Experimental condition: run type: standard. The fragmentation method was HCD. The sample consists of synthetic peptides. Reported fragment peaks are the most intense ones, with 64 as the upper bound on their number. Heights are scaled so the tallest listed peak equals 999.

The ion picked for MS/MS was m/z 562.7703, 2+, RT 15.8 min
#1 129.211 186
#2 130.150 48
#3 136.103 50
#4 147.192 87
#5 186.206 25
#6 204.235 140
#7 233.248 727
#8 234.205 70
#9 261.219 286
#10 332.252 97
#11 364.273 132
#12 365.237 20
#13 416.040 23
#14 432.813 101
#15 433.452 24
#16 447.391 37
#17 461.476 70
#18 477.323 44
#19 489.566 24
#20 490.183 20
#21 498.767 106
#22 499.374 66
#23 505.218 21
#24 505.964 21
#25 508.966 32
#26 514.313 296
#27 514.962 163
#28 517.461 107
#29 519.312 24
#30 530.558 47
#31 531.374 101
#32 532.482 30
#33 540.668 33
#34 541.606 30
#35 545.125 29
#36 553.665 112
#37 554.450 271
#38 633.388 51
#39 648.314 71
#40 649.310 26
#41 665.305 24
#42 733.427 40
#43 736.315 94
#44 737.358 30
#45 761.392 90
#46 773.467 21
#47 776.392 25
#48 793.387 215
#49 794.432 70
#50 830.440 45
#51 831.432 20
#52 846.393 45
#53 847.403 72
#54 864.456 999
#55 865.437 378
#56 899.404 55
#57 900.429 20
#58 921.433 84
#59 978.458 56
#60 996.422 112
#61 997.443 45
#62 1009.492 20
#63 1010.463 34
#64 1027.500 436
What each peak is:
* 793.39 = y6
* 1027.50 = y8 +YA
* 847.40 = y7-NH3
* 1010.46 = y8-NH3
Peptide call: PYAC(cam)RIC(cam)GK (fairly high, 85%)
Formula: C47H77N15O13S2
Theoretical neutral mass: 1123.5267 Da
Explained intensity: 11%
Neutral mass: 1123.526 Da
Order not shown by the fragments: Y2-A3, C4-K9